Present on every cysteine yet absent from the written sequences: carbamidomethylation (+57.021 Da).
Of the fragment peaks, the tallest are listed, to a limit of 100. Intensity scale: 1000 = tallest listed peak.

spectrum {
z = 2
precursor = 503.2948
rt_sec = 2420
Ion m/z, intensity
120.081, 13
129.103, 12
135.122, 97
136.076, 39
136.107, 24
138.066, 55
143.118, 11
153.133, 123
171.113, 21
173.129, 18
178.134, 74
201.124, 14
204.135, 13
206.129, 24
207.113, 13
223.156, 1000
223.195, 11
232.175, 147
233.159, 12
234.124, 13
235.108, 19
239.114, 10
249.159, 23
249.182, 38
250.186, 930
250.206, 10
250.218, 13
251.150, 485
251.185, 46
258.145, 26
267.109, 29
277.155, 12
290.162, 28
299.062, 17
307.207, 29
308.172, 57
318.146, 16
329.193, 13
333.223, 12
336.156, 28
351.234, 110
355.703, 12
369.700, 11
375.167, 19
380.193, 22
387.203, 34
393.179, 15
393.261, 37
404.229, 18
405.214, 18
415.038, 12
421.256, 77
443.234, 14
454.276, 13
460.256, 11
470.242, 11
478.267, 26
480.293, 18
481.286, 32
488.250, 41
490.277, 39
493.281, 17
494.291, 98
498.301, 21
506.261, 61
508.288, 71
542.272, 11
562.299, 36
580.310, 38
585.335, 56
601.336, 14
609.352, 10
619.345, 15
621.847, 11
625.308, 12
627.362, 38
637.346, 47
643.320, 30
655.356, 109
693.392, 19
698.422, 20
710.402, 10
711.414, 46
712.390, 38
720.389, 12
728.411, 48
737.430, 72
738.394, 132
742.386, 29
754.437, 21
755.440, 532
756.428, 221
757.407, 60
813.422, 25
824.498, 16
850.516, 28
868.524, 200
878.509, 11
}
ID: HIGISFTPK[+6.0201]
Confidence: very high
Other contenders: none found
Modified residues: a heavy SILAC label on K9; Elemental formula: C41[13C]6H74N12O12; Calculated mass: 1004.5750 Da; Mass error: +0.0 ppm; Organism: Homo sapiens; Observed mass: 1004.575 Da
Assignments:
120.081 imm(F)
135.122 y(1)-H2O
136.107 y(1)-NH3
143.118 IG-CO internal
153.133 y(1)
171.113 IG internal
173.129 IS-CO internal
201.124 IS internal
207.113 SF-CO internal
223.156 a(2)
232.175 y(2)-H2O
233.159 y(2)-NH3
235.108 SF internal
250.186 y(2)
251.150 b(2)
258.145 GIS internal
290.162 b(3)-H2O
308.172 b(3)
318.146 SFT-H2O internal
333.223 y(3)-H2O
336.156 SFT internal
351.234 y(3)
369.700 b(7)-H2O++
393.261 a(4)
405.214 GISF internal
421.256 b(4)
480.293 y(4)-H2O
490.277 b(5)-H2O
494.291 precursor-H2O++
498.301 y(4)
508.288 b(5)
585.335 y(5)
627.362 a(6)
637.346 b(6)-H2O
655.356 b(6)
698.422 y(6)
737.430 y(7)-H2O
738.394 b(7)-H2O
755.440 y(7)
850.516 y(8)-H2O
868.524 y(8)

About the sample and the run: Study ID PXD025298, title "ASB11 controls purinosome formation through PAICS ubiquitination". Species sampled: Homo sapiens. Recorded for this sample: material: kidney cells; treatment: proteasome inhibitor MG132; dose: 1 mM; time: 16 hours; medium: SILAC DMEM with 10% dialyzed fetal bovine serum; extract: K-ε-GG ubiquitin remnant peptide enrichment; method: SILAC (heavy Arg10/Lys6 vs light), Orbitrap Elite; silac mix: ASB11 overexpression (heavy) vs empty vector (light). Cleaved with trypsin. Frag. method: HCD.